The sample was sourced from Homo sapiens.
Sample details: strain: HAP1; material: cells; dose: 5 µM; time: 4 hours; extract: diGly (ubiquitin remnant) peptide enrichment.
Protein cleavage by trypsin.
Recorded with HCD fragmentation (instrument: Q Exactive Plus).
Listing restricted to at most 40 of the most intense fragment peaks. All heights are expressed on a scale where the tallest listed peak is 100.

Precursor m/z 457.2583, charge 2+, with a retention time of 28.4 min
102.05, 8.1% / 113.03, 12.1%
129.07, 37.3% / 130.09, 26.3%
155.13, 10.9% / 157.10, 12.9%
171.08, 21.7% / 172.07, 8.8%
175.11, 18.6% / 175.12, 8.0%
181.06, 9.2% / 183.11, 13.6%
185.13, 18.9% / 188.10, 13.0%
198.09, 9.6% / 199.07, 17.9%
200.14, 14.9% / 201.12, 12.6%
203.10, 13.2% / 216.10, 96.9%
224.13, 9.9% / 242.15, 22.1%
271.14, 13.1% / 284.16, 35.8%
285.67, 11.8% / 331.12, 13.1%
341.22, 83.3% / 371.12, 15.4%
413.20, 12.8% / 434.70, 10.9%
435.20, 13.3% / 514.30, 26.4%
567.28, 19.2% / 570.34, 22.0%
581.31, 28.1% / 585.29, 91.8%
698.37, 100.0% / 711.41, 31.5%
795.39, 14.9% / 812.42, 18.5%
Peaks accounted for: none made
Possible sequences: no reliable match
Measured neutral mass: 912.502 Da